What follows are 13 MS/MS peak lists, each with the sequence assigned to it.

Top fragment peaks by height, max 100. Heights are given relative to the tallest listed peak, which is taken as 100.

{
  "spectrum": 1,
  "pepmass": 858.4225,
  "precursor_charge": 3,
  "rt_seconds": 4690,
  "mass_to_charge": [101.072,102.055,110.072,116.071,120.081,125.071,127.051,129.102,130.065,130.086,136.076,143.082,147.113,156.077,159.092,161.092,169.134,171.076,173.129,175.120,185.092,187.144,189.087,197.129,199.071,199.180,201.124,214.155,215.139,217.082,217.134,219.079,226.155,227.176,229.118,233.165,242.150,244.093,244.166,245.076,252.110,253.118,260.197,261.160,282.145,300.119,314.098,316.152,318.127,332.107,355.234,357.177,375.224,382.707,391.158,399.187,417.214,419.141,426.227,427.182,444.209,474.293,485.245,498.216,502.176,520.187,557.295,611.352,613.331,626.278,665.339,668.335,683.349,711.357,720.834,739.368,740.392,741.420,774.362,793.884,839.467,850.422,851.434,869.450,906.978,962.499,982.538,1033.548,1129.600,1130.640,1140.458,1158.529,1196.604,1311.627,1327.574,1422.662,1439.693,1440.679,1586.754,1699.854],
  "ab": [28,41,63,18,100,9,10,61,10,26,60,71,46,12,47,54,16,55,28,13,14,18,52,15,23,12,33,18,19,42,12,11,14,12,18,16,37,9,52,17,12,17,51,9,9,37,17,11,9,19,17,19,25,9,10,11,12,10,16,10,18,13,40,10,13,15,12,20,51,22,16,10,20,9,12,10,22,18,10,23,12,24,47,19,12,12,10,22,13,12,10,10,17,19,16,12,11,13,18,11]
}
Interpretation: TSESDLQILFQDYGHVEHVDLK - 0.99
PTMs: none; Formula: C114H173N29O39; Cleavages seen: 17 of 21; Species: Drosophila melanogaster; Precursor neutral mass: 2572.246 Da; Stretches of unproven order: T1-S2, S4-D5, L6-Q7, G14-H15
Fragment ions: immonium Q 101.072; immonium E 102.055; immonium H 110.072; immonium F 120.081; y1-H2O 129.102; y1-NH3 130.086; immonium Y 136.076; y1 147.113; a2 161.092; b2-H2O 171.076; b2 189.087; y2 260.197; b3-H2O 300.119; internal-ESD-H2O 314.098; internal-SDL 316.152; b3 318.127; internal-ESD 332.107; internal-LQI 355.234; internal-DLQ 357.177; y3 375.224; internal-FQD 391.158; internal-SESD 419.141; internal-SDLQ 444.209; y4 474.293; b5-H2O 502.176; b5 520.187; y5 611.352; y12-H2O++ 711.357; y6 740.392; y13++ 793.884; y7 839.467; y14++ 850.422; y15++ 906.978; y16-NH3++ 962.499; y9 1033.548; y10 1196.604; y11 1311.627; y12-NH3 1422.662; y12 1439.693; y13 1586.754; y14 1699.854

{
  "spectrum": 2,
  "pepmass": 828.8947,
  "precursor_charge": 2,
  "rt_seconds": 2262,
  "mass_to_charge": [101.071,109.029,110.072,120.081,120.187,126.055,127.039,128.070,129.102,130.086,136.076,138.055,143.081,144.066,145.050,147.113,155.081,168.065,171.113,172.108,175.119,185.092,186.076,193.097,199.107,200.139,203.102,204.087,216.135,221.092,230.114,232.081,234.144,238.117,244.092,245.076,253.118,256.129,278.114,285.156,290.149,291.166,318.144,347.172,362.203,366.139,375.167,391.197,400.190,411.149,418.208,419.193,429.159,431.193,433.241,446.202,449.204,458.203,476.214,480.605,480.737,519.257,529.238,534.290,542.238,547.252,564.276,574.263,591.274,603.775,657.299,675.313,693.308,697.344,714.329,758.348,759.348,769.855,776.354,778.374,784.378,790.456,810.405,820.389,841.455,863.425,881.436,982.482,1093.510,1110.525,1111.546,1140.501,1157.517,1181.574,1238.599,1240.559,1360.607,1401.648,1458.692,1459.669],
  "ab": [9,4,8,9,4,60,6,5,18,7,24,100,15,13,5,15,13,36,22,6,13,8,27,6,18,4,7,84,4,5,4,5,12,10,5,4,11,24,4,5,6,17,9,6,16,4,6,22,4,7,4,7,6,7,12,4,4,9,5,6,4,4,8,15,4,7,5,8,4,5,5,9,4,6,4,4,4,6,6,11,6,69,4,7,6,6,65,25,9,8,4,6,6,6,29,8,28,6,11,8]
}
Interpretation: TPGYGAQTPSYTAAGSK - 0.99
PTMs: none; Formula: C72H109N19O26; Cleavages seen: 16 of 16; Species: Drosophila melanogaster; Precursor neutral mass: 1655.775 Da; Stretches of unproven order: none
Fragment ions: immonium Q 101.071; y1-H2O 129.102; y1-NH3 130.086; immonium Y 136.076; y1 147.113; a2 171.113; b2 199.107; y2-H2O 216.135; y2 234.144; b3-H2O 238.117; b3 256.129; internal-GYG 278.114; y3 291.166; internal-PGY 318.144; y4 362.203; internal-PGYG 375.167; a4 391.197; b4 419.193; y5 433.241; internal-PGYGA 446.202; internal-TPSY 449.204; b5-H2O 458.203; b5 476.214; a6 519.257; b6-H2O 529.238; y6 534.290; b6 547.252; internal-PGYGAQ 574.263; internal-PSYTAA 591.274; b7-H2O 657.299; b7 675.313; y7 697.344; b8-H2O 758.348; y16-NH3++ 769.855; b8 776.354; y16++ 778.374; y8 784.378; p-NH3++ 820.389; y9-H2O 863.425; y9 881.436; y10 982.482; y11-NH3 1093.510; y12 1181.574; y13 1238.599; y14 1401.648; y15 1458.692

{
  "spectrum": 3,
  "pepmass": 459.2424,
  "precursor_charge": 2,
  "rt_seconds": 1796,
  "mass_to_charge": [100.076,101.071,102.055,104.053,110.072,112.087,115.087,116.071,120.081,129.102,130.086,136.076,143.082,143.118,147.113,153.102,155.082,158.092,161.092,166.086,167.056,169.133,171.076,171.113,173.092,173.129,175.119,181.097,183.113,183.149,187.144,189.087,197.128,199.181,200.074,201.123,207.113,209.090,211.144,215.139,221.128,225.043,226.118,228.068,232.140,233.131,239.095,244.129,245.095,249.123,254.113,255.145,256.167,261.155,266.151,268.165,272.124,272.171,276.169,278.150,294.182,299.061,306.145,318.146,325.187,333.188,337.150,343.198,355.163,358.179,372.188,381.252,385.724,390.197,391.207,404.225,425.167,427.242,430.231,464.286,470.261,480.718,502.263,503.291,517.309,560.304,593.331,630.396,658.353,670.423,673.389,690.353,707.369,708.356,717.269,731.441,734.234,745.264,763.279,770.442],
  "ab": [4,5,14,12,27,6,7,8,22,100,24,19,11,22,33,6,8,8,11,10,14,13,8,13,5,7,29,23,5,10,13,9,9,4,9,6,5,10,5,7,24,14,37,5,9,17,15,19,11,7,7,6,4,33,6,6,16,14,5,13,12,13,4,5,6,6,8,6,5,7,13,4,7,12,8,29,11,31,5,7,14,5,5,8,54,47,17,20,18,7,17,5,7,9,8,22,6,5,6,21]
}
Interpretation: M[+15.9949]PLGLENK - 0.99
PTMs: oxidation on M1; Formula: C39H68N10O13S; Cleavages seen: 6 of 7; Species: Drosophila melanogaster; Precursor neutral mass: 916.470 Da; Stretches of unproven order: G4-L5
Fragment ions: immonium E 102.055; immonium M 104.053; y1-H2O 129.102; y1-NH3 130.086; y1 147.113; b2-CH4SO 181.097; y2-NH3 244.129; b2 245.095; y2 261.155; b3-CH4SO 294.182; b3 358.179; y3-H2O 372.188; y7++ 385.724; y3 390.197; p-CH4SO++ 427.242; b5-CH4SO 464.286; y5 560.304; b6-CH4SO 593.331; y6 673.389; b7-CH4SO 707.369; y7 770.442

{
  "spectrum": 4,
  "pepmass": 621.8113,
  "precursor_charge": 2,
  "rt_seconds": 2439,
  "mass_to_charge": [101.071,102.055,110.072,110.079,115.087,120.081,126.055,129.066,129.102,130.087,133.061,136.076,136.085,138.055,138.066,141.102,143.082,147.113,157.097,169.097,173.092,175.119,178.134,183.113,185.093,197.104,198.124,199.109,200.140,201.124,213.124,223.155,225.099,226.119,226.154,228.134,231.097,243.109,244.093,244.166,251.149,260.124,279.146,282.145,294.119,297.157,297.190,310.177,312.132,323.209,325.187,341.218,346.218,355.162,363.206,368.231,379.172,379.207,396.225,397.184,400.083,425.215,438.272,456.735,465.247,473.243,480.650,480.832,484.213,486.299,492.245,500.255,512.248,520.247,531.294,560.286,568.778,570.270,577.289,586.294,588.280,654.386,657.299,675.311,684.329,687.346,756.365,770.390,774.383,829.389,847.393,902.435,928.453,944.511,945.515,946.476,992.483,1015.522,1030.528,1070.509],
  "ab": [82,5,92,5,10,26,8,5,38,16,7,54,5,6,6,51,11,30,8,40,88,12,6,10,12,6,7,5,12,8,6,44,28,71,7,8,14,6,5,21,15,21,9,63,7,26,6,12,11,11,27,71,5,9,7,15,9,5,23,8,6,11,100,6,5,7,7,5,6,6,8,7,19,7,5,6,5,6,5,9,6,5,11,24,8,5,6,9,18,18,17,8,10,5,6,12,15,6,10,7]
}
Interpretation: HIGVYEAYYK - 0.90
PTMs: none; Formula: C60H83N13O16; Cleavages seen: 4 of 9; Species: Drosophila melanogaster; Precursor neutral mass: 1241.608 Da; Stretches of unproven order: H1-I2, G3-A7
Fragment ions: immonium E 102.055; immonium H 110.072; y1-H2O 129.102; y1-NH3 130.087; immonium Y 136.076; y1 147.113; a2 223.155; b2 251.149; y2 310.177; y3 473.243; b7 770.390; y8 992.483

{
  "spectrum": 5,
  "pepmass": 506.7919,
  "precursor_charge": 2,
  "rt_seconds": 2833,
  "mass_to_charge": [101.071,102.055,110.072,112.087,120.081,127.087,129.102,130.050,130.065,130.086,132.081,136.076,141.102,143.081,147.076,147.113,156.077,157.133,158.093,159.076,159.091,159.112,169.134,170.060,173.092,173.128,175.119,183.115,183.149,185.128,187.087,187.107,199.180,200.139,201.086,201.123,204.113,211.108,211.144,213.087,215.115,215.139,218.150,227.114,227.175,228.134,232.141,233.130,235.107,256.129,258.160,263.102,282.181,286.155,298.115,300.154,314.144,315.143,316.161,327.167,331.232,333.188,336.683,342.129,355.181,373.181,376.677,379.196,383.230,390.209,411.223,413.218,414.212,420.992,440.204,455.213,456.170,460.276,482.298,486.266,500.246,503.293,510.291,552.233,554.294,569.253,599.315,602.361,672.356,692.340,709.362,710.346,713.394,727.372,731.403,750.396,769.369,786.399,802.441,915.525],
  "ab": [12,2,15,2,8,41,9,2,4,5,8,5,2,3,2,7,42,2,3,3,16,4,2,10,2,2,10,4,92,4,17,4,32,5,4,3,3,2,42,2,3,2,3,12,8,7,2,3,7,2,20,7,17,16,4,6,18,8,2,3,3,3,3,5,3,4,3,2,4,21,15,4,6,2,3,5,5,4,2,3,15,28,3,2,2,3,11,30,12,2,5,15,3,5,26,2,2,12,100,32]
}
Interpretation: PLAEVLGTGR - 0.90
PTMs: none; Formula: C44H77N13O14; Cleavages seen: 9 of 9; Precursor neutral mass: 1011.569 Da; Stretches of unproven order: none
Fragment ions: immonium E 102.055; immonium R-NH3 112.087; internal-LA-CO 157.133; y1-NH3 158.093; internal-GT 159.076; internal-AE-CO 173.092; y1 175.119; a2 183.149; internal-LA 185.128; internal-AE 201.086; b2 211.144; y2-NH3 215.115; y2 232.141; b3 282.181; internal-AEV 300.154; y3-NH3 316.161; y3 333.188; y4-NH3 373.181; a4 383.230; y4 390.209; b4 411.223; a5 482.298; y5-NH3 486.266; y5 503.293; b5 510.291; y6 602.361; y7-H2O 713.394; y7 731.403; y8 802.441; y9 915.525

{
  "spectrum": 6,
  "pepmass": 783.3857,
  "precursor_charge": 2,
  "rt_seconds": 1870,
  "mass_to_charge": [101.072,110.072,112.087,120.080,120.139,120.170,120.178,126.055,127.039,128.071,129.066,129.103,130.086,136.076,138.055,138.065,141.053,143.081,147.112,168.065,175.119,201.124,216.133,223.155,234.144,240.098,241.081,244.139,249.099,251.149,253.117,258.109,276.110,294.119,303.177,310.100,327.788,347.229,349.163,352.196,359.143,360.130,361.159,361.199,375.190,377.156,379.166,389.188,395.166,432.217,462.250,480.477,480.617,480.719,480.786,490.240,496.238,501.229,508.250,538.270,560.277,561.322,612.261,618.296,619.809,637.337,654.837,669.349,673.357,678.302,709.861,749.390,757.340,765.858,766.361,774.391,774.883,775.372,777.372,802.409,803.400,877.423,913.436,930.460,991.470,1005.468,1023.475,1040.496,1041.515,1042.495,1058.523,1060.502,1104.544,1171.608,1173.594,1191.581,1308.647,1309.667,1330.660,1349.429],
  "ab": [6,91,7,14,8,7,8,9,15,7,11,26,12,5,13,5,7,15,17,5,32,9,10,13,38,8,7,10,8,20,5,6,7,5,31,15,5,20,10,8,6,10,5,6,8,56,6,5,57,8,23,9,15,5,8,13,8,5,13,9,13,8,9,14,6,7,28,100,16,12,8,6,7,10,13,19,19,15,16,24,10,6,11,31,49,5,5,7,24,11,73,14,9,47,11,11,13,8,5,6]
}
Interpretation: EQHLQQELQEQR - 0.99
PTMs: none; Formula: C64H104N22O24; Cleavages seen: 10 of 11; Species: Drosophila melanogaster; Precursor neutral mass: 1564.757 Da; Stretches of unproven order: E1-Q2
Fragment ions: immonium Q 101.072; immonium H 110.072; immonium R-NH3 112.087; y1 175.119; internal-HL-CO 223.155; b2-H2O 240.098; b2-NH3 241.081; internal-HL 251.149; b2 258.109; y2 303.177; b3-H2O 377.156; b3 395.166; y3 432.217; b4-H2O 490.240; b4 508.250; y4 560.277; b5-H2O 618.296; y10++ 654.837; y5 673.357; y11-H2O++ 709.861; p-H2O++ 774.391; p-NH3++ 774.883; y6 802.409; y7-NH3 913.436; y7 930.460; y8-H2O 1040.496; y8-NH3 1041.515; y8 1058.523; y9 1171.608; y10 1308.647

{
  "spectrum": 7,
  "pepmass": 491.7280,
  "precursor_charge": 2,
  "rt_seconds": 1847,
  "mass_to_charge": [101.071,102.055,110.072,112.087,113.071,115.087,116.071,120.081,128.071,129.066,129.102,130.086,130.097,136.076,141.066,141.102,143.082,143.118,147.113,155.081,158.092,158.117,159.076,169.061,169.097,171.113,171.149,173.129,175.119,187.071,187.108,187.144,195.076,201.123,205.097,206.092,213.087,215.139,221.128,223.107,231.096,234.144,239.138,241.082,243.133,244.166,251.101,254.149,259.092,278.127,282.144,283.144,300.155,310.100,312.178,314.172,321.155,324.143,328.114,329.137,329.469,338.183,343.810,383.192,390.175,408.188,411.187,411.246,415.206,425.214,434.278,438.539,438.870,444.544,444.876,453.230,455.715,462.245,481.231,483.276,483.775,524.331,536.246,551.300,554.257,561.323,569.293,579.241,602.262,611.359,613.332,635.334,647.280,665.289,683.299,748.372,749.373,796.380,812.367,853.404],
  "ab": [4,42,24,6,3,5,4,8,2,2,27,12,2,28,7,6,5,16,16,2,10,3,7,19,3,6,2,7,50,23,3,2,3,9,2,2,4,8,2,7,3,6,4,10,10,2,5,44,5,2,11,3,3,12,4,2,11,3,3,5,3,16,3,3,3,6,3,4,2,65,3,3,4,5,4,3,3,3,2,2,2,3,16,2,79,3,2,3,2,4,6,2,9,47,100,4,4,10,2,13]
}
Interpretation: EGIEESYR - 0.99
PTMs: none; Formula: C41H63N11O17; Cleavages seen: 7 of 7; Precursor neutral mass: 981.441 Da; Stretches of unproven order: none
Fragment ions: a1 102.055; immonium R-NH3 112.087; immonium Y 136.076; internal-GI-CO 143.118; y1-NH3 158.092; a2 159.076; b2-H2O 169.061; internal-GI 171.113; y1 175.119; b2 187.071; internal-IE-CO 215.139; internal-SY-CO 223.107; internal-EE-CO 231.096; internal-EE-H2O 241.082; internal-IE 243.133; internal-SY 251.101; internal-EE 259.092; b3-H2O 282.144; b3 300.155; y2-NH3 321.155; y2 338.183; y3-NH3 408.188; b4-H2O 411.187; y3 425.214; y4-H2O 536.246; y4 554.257; y5-H2O 665.289; y5 683.299; y6 796.380; y7 853.404

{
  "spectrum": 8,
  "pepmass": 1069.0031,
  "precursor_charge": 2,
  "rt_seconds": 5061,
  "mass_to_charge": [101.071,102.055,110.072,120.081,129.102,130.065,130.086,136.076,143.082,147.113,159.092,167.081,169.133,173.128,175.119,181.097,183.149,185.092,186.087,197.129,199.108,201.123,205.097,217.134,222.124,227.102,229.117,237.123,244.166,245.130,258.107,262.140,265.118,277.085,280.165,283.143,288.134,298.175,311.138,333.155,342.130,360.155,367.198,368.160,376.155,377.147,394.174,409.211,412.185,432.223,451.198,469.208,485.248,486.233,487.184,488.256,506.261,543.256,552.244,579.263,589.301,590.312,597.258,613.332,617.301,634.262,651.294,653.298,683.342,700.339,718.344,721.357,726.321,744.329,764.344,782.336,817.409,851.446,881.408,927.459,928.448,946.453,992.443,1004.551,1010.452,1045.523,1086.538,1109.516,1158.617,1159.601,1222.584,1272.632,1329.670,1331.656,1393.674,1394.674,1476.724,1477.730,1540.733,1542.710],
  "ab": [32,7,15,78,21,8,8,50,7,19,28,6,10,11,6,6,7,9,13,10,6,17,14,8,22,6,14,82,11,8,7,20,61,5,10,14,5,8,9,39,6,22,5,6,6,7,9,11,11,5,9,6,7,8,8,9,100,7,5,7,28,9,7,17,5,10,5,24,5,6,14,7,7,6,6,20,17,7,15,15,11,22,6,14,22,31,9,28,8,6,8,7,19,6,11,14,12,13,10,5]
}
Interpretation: TYFGQFGNIVEVEM[+15.9949]PFDK - 0.99
PTMs: oxidation on M14; Formula: C99H141N21O30S; Cleavages seen: 15 of 17; Species: Drosophila melanogaster; Precursor neutral mass: 2135.992 Da; Stretches of unproven order: T1-Y2, G7-N8
Fragment ions: immonium Q 101.071; immonium E 102.055; immonium F 120.081; y1-H2O 129.102; y1-NH3 130.086; immonium Y 136.076; y1 147.113; internal-GQ 186.087; internal-VE-CO 201.123; internal-FG 205.097; internal-PF-CO 217.134; internal-VE 229.117; a2 237.123; internal-PF 245.130; y2 262.140; b2 265.118; internal-EM[+15.9949] 277.085; internal-YF-CO 283.143; internal-YF 311.138; internal-FGQ 333.155; internal-PFD 360.155; internal-YFG 368.160; internal-VEM[+15.9949] 376.155; b3-H2O 394.174; y3 409.211; b3 412.185; internal-FGNI 432.223; b4-H2O 451.198; b4 469.208; y4-H2O 488.256; y4 506.261; b5-H2O 579.263; y5-CH4SO 589.301; b5 597.258; y5 653.298; y6-CH4SO 718.344; b6-H2O 726.321; b6 744.329; y6 782.336; y7-CH4SO 817.409; y7 881.408; y8-CH4SO 946.453; y8-H2O 992.443; y8 1010.452; y9-CH4SO 1045.523; y9 1109.516; y10 1222.584; y12-CH4SO 1329.670; y12 1393.674; y12 M+1 1394.674; y13 1540.733

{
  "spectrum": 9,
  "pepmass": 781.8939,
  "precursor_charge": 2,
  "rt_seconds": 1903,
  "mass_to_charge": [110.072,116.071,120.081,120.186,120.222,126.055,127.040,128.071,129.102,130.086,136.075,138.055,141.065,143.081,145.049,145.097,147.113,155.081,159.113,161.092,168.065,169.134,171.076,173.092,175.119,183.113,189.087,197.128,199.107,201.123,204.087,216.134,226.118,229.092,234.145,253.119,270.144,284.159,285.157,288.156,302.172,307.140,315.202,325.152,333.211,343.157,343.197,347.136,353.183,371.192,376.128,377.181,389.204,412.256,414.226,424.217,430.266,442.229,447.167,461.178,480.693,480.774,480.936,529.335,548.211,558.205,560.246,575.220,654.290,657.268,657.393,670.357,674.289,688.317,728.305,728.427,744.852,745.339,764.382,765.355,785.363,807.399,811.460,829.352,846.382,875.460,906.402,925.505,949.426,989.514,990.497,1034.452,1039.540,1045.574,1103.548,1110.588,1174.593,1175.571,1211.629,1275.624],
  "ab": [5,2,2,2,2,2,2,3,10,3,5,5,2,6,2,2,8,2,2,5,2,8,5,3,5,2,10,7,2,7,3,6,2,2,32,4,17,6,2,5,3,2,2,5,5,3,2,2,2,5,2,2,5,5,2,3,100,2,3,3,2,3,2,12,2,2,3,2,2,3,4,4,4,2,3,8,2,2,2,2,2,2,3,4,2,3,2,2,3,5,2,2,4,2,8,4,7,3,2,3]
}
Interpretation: TSVTANNM[+15.9949]AQVPVSK - 0.99
PTMs: oxidation on M8; Formula: C64H111N19O24S; Cleavages seen: 13 of 14; Species: Drosophila melanogaster; Precursor neutral mass: 1561.773 Da; Stretches of unproven order: T1-S2
Fragment ions: y1-H2O 129.102; y1-NH3 130.086; internal-TA-CO 145.097; y1 147.113; internal-TA-H2O 155.081; a2 161.092; internal-VP-CO 169.134; b2-H2O 171.076; internal-TA 173.092; internal-VT-H2O 183.113; b2 189.087; internal-VP 197.128; internal-VT 201.123; y2-H2O 216.134; internal-NN 229.092; y2 234.145; b3-H2O 270.144; internal-PVS 284.159; b3 288.156; y3-H2O 315.202; y3 333.211; internal-M[+15.9949]AQ 347.136; b4-H2O 371.192; internal-NNM[+15.9949] 376.128; b4 389.204; y4-H2O 412.256; y4 430.266; b5-H2O 442.229; internal-ANNM[+15.9949] 447.167; internal-NM[+15.9949]AQ 461.178; y5 529.335; y6 657.393; b7 688.317; y7 728.427; y8 875.460; b9 906.402; y9-CH4SO 925.505; y9 989.514; b10 1034.452; y10 1103.548; y11-CH4SO 1110.588; y11 1174.593; y12 1275.624

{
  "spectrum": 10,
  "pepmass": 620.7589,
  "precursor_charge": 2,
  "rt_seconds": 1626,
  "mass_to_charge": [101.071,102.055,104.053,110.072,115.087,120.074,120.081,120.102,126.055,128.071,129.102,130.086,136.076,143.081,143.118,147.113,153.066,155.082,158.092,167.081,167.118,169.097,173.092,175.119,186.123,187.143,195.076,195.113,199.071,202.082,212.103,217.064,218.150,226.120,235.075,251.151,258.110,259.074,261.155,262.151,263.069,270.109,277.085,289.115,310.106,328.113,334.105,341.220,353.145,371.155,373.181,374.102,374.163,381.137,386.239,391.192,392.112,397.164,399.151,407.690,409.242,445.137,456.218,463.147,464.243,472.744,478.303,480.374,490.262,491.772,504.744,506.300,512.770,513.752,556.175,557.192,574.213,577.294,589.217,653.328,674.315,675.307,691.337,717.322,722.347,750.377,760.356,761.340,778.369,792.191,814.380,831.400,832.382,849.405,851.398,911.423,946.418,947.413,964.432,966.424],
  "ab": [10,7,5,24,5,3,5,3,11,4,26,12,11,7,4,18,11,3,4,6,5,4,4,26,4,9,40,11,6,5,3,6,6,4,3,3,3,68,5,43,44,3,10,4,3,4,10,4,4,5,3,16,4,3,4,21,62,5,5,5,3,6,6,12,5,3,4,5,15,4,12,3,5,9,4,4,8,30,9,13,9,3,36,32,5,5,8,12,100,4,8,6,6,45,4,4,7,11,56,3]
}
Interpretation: [+42.0106]-SM[+15.9949]DASNSVESR - 0.99
PTMs: acetylation on the N-terminus and oxidation on M2; Formula: C46H77N15O23S; Cleavages seen: 9 of 10; Species: Drosophila melanogaster; Precursor neutral mass: 1239.503 Da; Stretches of unproven order: S1-M2
Fragment ions: a1 102.055; immonium M 104.053; y1-NH3 158.092; y1 175.119; internal-SN 202.082; internal-M[+15.9949]D-CO 235.075; b2-H2O 259.074; y2 262.151; internal-M[+15.9949]D 263.069; b2 277.085; internal-SNS 289.115; b3-CH4SO 328.113; internal-M[+15.9949]DA 334.105; y3-H2O 373.181; b3-H2O 374.102; y3-NH3 374.163; y3 391.192; b3 392.112; b4-CH4SO 399.151; b4-H2O 445.137; b4 463.147; y4 490.262; y5 577.294; y6-NH3 674.315; y6 691.337; y7-H2O 760.356; y7-NH3 761.340; y7 778.369; y8-H2O 831.400; y8-NH3 832.382; y8 849.405; y9-H2O 946.418; y9-NH3 947.413; y9 964.432

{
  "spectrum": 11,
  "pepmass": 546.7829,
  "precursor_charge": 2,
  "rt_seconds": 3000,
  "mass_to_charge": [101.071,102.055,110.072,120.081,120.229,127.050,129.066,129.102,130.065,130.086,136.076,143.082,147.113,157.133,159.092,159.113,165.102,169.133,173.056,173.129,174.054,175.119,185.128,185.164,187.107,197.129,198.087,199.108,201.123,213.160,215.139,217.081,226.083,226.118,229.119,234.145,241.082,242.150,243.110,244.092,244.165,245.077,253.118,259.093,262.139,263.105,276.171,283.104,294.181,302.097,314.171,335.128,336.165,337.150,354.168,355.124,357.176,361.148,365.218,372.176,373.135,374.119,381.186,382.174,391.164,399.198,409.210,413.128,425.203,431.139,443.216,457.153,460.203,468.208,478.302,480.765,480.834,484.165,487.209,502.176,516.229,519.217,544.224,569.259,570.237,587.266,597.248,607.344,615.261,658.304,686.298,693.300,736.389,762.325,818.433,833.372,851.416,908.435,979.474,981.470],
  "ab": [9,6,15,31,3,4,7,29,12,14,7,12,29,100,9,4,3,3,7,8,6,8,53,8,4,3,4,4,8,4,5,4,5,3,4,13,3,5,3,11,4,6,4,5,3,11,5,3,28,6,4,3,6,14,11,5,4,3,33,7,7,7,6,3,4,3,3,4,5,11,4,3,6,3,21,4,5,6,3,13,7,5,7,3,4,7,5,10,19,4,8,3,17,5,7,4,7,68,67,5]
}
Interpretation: IAGDEELAFK - 0.99
PTMs: none; Formula: C49H77N11O17; Cleavages seen: 9 of 9; Species: Drosophila melanogaster; Precursor neutral mass: 1091.551 Da; Stretches of unproven order: none
Fragment ions: internal-AG-CO 101.071; immonium E 102.055; immonium F 120.081; internal-AG 129.066; y1-H2O 129.102; y1-NH3 130.086; y1 147.113; a2 157.133; internal-GD 173.056; b2 185.128; internal-DE-CO 217.081; internal-EE-H2O 241.082; b3 242.150; internal-AGD 244.092; internal-DE 245.077; internal-EE 259.093; y2-H2O 276.171; y2 294.181; internal-GDE 302.097; internal-ELA 314.171; internal-EEL-H2O 354.168; b4 357.176; y3 365.218; internal-EEL 372.176; internal-AGDE 373.135; internal-DEE 374.119; internal-GDEE 431.139; internal-EELA 443.216; b5-H2O 468.208; y4 478.302; a6 587.266; b6-H2O 597.248; y5 607.344; b6 615.261; y6 736.389; y7 851.416; y8 908.435; y9 979.474

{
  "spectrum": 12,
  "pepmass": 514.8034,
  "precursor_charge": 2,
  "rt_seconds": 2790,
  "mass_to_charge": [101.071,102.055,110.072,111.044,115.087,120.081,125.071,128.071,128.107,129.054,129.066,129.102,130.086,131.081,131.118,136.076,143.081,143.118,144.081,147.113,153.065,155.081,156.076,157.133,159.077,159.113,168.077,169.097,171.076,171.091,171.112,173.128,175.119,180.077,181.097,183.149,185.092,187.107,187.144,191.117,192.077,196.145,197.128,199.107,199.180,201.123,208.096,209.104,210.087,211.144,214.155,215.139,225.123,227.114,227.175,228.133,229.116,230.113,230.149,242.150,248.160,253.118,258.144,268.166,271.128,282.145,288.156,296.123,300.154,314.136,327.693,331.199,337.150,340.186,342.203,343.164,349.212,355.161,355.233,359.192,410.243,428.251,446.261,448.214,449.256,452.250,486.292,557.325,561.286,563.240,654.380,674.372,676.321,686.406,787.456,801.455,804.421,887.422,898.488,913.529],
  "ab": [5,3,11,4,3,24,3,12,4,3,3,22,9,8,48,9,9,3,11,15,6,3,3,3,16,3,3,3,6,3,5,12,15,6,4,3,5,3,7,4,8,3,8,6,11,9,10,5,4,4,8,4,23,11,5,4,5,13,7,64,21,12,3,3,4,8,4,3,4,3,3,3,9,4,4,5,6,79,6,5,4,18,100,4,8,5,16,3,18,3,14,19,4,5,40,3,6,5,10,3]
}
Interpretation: LQIIDPTTK - 0.99
PTMs: none; Formula: C46H81N11O15; Cleavages seen: 7 of 8; Species: Drosophila melanogaster; Precursor neutral mass: 1027.592 Da; Stretches of unproven order: L1-Q2
Fragment ions: immonium Q 101.071; y1-H2O 129.102; y1-NH3 130.086; y1 147.113; a2 214.155; b2-NH3 225.123; y2-H2O 230.149; b2 242.150; y2 248.160; internal-PTT-H2O 282.145; internal-DPT-H2O 296.123; internal-PTT 300.154; internal-DPT 314.136; y3-H2O 331.199; internal-IID 342.203; y3 349.212; b3 355.233; y4-H2O 428.251; y4 446.261; y8-H2O++ 449.256; y5 561.286; y6 674.372; y7 787.456; y8-NH3 898.488

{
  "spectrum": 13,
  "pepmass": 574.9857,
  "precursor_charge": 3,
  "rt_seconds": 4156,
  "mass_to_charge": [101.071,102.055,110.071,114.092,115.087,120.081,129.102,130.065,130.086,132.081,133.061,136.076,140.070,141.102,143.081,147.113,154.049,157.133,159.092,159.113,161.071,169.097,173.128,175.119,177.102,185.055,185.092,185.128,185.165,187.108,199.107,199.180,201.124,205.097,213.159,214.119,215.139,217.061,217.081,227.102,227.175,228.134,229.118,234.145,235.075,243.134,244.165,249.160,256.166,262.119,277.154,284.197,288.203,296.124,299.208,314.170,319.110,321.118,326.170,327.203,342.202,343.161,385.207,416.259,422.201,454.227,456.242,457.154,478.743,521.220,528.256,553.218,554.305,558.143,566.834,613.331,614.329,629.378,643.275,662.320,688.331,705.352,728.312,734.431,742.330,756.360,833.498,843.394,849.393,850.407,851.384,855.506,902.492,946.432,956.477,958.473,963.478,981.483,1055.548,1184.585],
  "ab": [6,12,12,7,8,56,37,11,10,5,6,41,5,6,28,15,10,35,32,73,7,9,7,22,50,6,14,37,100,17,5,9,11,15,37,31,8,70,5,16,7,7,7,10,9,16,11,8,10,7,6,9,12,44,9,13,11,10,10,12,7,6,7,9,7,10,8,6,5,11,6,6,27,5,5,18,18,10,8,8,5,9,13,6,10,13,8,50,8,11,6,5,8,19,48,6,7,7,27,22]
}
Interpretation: VIAAALEVLSSDHELR - 0.99
PTMs: none; Formula: C75H127N21O25; Cleavages seen: 10 of 15; Species: Drosophila melanogaster; Precursor neutral mass: 1721.935 Da; Stretches of unproven order: V1-I2, A4-L6, S11-D12, H13-E14
Fragment ions: immonium E 102.055; immonium H 110.071; y1 175.119; a2 185.165; b2 213.159; internal-AAA 214.119; internal-IAA 256.166; b3 284.197; y2 288.203; internal-ALE 314.170; internal-IAAA 327.203; internal-LEV 342.202; internal-AALE 385.207; y7++ 422.201; y8++ 478.743; y4 554.305; y6 756.360; y7 843.394; y8 956.477; y9 1055.548; y10 1184.585

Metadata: Taxon: Drosophila melanogaster. The proteins were cleaved with trypsin. Acquisition: HCD on Q Exactive.